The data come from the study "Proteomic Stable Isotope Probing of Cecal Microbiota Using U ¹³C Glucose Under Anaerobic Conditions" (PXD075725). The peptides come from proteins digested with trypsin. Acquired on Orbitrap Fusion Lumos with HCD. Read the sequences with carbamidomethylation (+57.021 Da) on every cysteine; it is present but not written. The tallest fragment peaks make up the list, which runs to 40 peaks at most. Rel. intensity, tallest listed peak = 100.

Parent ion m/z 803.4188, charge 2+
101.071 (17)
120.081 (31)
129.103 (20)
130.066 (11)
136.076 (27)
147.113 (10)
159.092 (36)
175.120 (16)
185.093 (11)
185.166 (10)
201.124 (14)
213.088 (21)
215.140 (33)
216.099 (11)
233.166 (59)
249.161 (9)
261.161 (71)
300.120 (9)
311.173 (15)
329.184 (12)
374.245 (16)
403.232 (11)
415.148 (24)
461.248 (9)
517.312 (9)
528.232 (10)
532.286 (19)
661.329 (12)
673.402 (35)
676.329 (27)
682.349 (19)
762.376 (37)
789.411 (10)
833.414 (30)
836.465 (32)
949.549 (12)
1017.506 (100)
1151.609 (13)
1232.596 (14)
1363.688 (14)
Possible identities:
1. LFLSQPMISADANAK, probability 99%
Mods: none
Formula: C71H116N18O22S
Theoretical neutral mass: 1604.8232 Da
Intensity explained: 49%
Cleavages seen: 7 of 14
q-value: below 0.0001
Neutral mass: 1604.823 Da
Order taken from the database: L1-F2, S4-Q5, P6-M7, S9-D11, A12-A14
Marked peaks:
101.071 (17) <imm Q>
120.081 (31) <imm F>
129.103 (20) <y1-H2O>
130.066 (11) <unassigned>
136.076 (27) <unassigned>
147.113 (10) <y1>
159.092 (36) <unassigned>
175.120 (16) <unassigned>
185.093 (11) <unassigned>
185.166 (10) <unassigned>
201.124 (14) <y2-NH3>
213.088 (21) <unassigned>
215.140 (33) <unassigned>
216.099 (11) <internal SQ>
233.166 (59) <a2>
249.161 (9) <unassigned>
261.161 (71) <b2>
300.120 (9) <unassigned>
311.173 (15) <internal LSQ-H2O>
329.184 (12) <internal LSQ>
374.245 (16) <b3>
403.232 (11) <y4>
415.148 (24) <unassigned>
461.248 (9) <unassigned>
517.312 (9) <unassigned>
528.232 (10) <unassigned>
532.286 (19) <unassigned>
661.329 (12) <unassigned>
673.402 (35) <unassigned>
676.329 (27) <y7>
682.349 (19) <unassigned>
762.376 (37) <unassigned>
789.411 (10) <y8>
833.414 (30) <unassigned>
836.465 (32) <unassigned>
949.549 (12) <unassigned>
1017.506 (100) <y10>
1151.609 (13) <unassigned>
1232.596 (14) <y12>
1363.688 (14) <unassigned>
Probably co-isolated: EIPDSDLYGVQTLR, charge 2, m/z 803.41; its peaks: y1 at 175.12; y4 at 517.31; y6 at 673.40; y7 at 836.47; y8 at 949.55; y10 at 1151.61; y12 at 1363.69